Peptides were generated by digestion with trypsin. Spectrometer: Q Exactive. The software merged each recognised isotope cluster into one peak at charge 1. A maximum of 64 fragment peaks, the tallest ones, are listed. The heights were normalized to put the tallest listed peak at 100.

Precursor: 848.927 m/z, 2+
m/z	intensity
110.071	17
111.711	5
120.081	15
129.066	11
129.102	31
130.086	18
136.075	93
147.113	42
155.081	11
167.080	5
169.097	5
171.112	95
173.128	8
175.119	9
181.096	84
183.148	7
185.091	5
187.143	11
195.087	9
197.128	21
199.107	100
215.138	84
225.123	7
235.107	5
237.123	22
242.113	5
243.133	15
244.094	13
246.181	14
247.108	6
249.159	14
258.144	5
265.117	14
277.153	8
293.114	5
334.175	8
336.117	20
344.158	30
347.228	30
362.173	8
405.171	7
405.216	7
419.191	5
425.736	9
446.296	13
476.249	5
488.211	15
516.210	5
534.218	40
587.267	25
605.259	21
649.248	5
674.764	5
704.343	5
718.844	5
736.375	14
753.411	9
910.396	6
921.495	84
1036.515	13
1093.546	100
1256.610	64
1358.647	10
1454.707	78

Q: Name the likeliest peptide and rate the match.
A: EIPTYGDAPGSYVTVK (very strong, 99%)

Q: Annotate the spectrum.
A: 129.102: y1-H2O; 130.086: y1-NH3; 136.075: immonium Y; 147.113: y1; 155.081: PG internal; 169.097: AP internal; 171.112: PT-CO internal; 181.096: PT-H2O internal; 199.107: PT internal; 215.138: a2; 225.123: b2-H2O; 237.123: TY-CO internal; 242.113: PGS internal; 243.133: b2; 244.094: GDA internal; 246.181: y2; 247.108: TY-H2O internal; 265.117: TY internal; 336.117: YGD internal; 344.158: PTY-H2O internal; 347.228: y3; 362.173: PTY internal; 419.191: PTYG internal; 425.736: y8^2+; 446.296: y4; 534.218: PTYGD internal; 605.259: PTYGDA internal; 753.411: y7; 921.495: y9; 1093.546: y11; 1256.610: y12; 1454.707: y14

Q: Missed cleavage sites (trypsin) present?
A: Zero missed sites.

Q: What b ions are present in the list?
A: b2.

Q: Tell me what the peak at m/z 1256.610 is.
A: m/z 1256.610 is labelled y12, which refers to the last 12 residues (YGDAPGSYVTVK), charge 1+.

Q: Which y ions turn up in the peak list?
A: y1, y2, y3, y4, y7, y8, y9, y11, y12 and y14.